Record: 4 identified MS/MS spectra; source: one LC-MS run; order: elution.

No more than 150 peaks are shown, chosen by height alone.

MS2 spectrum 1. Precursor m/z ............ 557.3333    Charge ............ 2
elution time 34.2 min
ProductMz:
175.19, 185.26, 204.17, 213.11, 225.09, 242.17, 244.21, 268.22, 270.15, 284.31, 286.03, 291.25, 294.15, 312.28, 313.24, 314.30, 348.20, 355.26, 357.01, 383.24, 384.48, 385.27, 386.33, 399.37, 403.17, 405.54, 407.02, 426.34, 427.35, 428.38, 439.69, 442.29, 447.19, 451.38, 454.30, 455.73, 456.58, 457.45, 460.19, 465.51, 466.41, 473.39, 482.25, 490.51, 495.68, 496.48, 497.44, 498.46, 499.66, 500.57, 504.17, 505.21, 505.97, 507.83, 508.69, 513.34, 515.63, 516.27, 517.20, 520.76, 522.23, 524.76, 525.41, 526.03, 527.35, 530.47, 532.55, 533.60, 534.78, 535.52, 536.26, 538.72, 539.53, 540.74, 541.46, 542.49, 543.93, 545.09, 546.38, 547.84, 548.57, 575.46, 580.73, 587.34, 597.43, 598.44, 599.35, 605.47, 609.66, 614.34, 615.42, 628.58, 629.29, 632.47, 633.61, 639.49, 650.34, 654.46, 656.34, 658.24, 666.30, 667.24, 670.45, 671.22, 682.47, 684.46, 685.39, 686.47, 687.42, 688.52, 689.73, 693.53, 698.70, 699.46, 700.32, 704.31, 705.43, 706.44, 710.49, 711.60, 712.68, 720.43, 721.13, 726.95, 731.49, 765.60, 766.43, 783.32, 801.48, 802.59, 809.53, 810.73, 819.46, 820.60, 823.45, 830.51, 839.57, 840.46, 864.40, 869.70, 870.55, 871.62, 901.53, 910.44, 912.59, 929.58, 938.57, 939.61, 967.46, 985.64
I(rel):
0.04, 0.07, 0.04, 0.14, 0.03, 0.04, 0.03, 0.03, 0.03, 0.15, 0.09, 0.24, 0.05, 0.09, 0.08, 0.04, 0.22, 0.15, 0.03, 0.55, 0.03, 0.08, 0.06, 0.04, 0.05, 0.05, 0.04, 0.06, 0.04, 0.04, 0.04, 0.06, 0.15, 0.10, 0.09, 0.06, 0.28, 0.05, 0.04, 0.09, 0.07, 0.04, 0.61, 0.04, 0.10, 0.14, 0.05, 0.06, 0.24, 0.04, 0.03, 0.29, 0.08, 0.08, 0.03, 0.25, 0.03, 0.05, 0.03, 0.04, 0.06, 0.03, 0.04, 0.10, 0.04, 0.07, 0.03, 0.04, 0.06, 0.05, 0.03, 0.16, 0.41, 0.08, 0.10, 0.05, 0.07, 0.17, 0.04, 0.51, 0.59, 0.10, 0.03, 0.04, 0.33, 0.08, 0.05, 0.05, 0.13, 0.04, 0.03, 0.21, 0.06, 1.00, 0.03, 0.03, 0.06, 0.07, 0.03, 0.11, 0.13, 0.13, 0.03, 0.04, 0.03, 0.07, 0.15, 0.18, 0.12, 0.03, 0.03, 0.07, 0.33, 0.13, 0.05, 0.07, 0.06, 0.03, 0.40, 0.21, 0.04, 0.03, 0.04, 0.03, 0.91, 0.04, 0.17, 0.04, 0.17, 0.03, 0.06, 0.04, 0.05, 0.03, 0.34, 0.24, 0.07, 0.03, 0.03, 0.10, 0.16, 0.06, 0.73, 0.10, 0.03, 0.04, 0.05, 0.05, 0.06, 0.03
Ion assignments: 185.26 a2, 204.17 y2, 213.11 b2, 284.31 b3, 291.25 y3, 348.20 y4, 355.26 a4, 383.24 b4, 447.19 y5, 451.38 y10 2+, 454.30 a5, 482.25 b5, 539.53 b6, 548.57 p-H2O 2+, 575.46 y6, 632.47 y7, 633.61 y7 13C, 667.24 b7, 731.49 y8, 766.43 b8, 823.45 b9, 830.51 y9, 901.53 y10, 910.44 b10
Ranking:
* LVAVVGQVGSGK | near certain

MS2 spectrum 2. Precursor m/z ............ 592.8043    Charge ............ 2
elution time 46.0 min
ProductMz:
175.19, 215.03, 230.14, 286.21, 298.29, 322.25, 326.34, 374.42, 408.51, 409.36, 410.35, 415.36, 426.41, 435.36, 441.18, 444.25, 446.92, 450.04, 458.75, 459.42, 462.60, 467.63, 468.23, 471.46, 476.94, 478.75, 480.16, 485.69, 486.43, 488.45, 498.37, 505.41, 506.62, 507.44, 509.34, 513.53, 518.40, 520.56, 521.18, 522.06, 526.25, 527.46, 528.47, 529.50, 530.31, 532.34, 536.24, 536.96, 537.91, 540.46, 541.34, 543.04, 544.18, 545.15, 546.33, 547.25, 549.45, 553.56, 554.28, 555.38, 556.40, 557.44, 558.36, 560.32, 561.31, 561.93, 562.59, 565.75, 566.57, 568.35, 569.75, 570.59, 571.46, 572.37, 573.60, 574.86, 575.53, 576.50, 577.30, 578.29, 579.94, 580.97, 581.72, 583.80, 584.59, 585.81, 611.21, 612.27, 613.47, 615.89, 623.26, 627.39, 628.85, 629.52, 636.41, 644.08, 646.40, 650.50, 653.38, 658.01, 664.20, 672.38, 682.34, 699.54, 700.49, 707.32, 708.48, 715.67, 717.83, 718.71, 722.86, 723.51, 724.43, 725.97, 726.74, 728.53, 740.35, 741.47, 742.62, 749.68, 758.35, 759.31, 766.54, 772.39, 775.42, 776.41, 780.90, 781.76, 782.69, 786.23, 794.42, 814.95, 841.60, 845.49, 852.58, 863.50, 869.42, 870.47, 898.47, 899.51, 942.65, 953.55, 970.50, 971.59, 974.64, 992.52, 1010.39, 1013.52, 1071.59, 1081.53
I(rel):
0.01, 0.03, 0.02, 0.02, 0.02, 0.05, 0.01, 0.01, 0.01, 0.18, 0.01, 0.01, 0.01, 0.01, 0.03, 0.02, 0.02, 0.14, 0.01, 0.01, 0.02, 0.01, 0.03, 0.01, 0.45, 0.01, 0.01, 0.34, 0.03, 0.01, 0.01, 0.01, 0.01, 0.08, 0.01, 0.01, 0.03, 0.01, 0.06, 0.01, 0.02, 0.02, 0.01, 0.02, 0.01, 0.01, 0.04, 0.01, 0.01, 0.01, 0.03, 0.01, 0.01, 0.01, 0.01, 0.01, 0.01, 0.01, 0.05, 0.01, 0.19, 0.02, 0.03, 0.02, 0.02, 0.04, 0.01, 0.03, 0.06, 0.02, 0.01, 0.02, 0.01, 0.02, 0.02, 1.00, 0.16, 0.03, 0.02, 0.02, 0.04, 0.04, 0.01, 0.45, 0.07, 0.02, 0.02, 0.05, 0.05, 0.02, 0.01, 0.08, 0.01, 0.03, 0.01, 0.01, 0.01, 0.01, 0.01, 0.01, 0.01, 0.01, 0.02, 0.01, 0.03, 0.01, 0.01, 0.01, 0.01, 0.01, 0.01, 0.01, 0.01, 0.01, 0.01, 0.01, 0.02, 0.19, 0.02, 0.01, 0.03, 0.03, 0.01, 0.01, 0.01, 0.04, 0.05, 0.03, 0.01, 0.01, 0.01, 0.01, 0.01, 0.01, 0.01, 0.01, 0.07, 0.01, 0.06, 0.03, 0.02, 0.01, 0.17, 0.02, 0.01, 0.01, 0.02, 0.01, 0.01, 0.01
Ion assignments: 322.25 y2, 409.36 y3, 410.35 y3 13C, 476.94 y8-H2O 2+, 485.69 y8 2+, 541.34 b5-NH3, 556.40 y4, 557.44 y4 13C, 558.36 b5, 583.80 p-H2O 2+, 612.27 b6-NH3, 627.39 y5, 629.52 b6, 741.47 y6, 742.62 y6 13C, 758.35 b7-H2O, 776.41 b7, 869.42 y7, 870.47 y7 13C, 970.50 y8, 971.59 y8 13C
Ranking:
* LTTQNAFSFR | near certain

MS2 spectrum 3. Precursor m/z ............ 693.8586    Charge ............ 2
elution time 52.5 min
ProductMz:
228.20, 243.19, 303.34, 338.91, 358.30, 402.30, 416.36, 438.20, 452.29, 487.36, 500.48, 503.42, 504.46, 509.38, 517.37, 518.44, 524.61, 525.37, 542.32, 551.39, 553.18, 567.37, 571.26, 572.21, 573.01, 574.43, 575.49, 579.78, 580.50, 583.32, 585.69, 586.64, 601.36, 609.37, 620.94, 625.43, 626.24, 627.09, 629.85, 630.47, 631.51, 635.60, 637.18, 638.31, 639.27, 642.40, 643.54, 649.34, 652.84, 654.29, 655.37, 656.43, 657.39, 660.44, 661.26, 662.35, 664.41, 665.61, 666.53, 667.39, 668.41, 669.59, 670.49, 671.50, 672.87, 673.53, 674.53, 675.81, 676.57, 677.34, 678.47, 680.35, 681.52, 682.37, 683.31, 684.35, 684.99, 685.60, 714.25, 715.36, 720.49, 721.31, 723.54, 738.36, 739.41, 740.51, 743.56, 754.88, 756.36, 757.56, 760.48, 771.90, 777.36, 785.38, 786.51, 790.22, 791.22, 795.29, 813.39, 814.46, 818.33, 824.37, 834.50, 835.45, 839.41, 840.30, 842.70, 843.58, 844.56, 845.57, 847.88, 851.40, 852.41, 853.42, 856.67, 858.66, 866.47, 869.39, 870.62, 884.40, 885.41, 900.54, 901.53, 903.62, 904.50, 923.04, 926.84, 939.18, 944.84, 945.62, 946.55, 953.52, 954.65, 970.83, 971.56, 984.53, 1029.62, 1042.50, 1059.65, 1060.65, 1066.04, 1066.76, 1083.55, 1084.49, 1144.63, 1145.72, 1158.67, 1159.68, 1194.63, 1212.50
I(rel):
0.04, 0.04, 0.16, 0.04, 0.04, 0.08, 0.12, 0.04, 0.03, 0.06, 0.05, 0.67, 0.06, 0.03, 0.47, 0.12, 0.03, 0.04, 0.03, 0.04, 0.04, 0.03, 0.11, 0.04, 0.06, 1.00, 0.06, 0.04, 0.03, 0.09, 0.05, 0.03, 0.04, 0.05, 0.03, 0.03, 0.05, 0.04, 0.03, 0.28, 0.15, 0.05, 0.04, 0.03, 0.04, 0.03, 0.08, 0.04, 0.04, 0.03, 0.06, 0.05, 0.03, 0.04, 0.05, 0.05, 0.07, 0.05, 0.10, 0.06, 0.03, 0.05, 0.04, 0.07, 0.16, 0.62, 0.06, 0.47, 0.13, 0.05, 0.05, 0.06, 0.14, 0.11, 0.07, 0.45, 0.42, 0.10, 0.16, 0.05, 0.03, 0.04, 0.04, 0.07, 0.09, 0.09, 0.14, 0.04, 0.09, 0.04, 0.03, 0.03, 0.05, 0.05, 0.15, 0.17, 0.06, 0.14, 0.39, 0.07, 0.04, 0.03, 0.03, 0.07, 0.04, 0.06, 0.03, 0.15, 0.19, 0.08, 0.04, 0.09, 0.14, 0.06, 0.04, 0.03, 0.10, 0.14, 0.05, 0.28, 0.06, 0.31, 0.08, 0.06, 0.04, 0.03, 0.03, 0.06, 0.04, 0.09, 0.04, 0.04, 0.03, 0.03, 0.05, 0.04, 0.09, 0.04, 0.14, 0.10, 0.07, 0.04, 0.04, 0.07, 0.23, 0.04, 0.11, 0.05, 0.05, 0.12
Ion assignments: 243.19 b2, 303.34 y2, 358.30 b3, 416.36 y3, 487.36 b4, 503.42 y4, 504.46 y4 13C, 574.43 y5, 575.49 y5 13C, 583.32 b6-H2O, 601.36 b6, 655.37 y6-H2O, 673.53 y6, 674.53 y6 13C, 684.99 p-H2O 2+, 714.25 b7, 715.36 b7 13C, 786.51 y7, 795.29 b8-H2O, 813.39 b8, 814.46 b8 13C, 843.58 y8, 866.47 b9-H2O, 884.40 b9, 885.41 b9 13C, 900.54 y9, 901.53 y9 13C, 953.52 b10-H2O, 954.65 b10-H2O 13C, 971.56 b10, 1029.62 y10, 1084.49 b11, 1144.63 y11, 1145.72 y11 13C, 1194.63 b12-H2O, 1212.50 b12
Ranking:
* LEDEGGLVASLQR | very likely

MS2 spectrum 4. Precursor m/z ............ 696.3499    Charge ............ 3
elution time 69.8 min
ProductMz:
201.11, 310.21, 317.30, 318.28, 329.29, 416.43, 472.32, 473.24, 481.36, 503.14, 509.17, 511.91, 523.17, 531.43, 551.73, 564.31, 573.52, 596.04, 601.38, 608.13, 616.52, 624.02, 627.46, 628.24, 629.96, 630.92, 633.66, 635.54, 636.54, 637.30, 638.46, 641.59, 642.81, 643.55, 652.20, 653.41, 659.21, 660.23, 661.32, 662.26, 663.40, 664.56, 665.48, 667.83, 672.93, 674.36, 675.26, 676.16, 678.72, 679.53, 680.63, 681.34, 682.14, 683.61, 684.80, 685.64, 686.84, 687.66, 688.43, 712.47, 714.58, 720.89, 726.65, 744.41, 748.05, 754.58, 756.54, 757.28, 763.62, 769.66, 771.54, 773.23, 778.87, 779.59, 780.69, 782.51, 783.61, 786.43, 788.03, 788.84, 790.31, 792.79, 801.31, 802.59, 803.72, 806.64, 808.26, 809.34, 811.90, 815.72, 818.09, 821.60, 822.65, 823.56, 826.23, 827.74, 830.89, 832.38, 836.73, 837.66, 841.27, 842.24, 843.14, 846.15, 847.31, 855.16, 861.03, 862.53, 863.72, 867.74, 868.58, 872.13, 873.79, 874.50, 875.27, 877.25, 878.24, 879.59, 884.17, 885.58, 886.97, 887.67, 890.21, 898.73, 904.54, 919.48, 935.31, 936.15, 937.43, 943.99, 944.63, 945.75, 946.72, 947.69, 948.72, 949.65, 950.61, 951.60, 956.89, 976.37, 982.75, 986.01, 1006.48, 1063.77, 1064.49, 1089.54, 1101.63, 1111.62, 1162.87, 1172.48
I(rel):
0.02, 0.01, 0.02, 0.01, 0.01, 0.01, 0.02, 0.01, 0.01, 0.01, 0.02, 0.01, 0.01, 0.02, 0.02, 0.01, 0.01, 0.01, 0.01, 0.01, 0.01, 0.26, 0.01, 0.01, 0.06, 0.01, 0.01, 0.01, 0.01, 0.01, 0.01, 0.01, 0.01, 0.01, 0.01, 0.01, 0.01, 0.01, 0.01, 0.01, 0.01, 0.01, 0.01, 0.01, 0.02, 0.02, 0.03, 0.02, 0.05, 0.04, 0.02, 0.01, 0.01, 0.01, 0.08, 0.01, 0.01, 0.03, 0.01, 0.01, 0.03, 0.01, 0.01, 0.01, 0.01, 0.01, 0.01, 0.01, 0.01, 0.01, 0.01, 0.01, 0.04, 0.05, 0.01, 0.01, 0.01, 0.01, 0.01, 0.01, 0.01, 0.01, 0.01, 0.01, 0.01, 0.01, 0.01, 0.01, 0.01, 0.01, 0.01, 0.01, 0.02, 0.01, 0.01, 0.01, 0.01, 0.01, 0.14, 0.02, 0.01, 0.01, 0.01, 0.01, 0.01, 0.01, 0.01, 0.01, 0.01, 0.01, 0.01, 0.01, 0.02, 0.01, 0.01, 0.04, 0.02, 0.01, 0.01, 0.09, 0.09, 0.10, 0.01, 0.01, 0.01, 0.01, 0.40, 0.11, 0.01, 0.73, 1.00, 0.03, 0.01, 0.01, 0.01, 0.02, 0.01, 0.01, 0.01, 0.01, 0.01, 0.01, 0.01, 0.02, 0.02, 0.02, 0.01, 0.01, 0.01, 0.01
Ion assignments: 317.30 y3, 624.02 y19-H2O 3+ or y19-NH3 3+, 629.96 y19 3+, 678.72 y14 2+, 714.58 y15 2+, 778.87 y16 2+, 836.73 y17 2+, 885.58 b18 2+, 886.97 y18 2+, 935.31 y19-H2O 2+ or y19-NH3 2+, 943.99 y19 2+
Ranking:
* SINTDEAAALGAVYHAADLGK | near certain

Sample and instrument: The sample analysed here came from Magallana gigas. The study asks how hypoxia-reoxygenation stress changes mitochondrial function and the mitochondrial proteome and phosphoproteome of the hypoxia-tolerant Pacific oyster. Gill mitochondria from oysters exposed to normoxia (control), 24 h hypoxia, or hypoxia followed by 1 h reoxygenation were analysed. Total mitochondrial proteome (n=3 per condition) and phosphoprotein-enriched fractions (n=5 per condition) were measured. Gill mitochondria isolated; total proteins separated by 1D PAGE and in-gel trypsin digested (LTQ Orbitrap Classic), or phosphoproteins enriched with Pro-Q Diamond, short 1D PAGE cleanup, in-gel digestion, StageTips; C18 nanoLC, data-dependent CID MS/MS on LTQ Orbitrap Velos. Sample conditions: material: gill mitochondria. Proteins were cut into peptides with trypsin. Fragmented using CID. Fragment masses are of low resolution, good to about 0.5 m/z.